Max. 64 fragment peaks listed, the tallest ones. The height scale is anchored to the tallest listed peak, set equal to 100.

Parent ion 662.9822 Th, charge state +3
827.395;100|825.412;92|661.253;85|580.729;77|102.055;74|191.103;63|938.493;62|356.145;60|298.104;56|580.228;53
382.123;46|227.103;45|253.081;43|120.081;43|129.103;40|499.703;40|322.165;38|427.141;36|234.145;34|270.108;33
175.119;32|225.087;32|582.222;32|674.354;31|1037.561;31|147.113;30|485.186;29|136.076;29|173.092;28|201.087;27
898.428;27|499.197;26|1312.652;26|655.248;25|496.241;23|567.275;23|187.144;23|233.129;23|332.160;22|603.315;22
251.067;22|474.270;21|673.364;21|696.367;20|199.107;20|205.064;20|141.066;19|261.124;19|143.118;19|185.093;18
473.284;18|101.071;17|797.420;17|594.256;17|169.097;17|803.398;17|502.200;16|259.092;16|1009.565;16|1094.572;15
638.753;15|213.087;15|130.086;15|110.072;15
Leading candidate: IERPAEEIVGM[+15.9949]APEEETA
P(correct): 90%
Modified residues: oxidation on M11; Molecular formula: C83H135N21O33S; Monoisotopic mass: 1985.9252 Da; Matched intensity: 20%; Backbone bonds with an ion: 6 of 17; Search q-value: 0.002
Fragment matches: Imm-E 102.055; y2-H2O 173.092; y2 191.103; b6 696.367; b7 825.412; b8 938.493; a9 1009.565; b9 1037.561; b12 1312.652

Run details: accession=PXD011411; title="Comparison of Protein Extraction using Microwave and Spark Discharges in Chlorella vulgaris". Organism of origin: Chlorella vulgaris. Sample details: material: whole cells; treatment: spark discharge; extract: pellet; time: directly processed. Proteolysis was carried out with trypsin. Fragmentation was carried out by HCD, with Q Exactive as the instrument.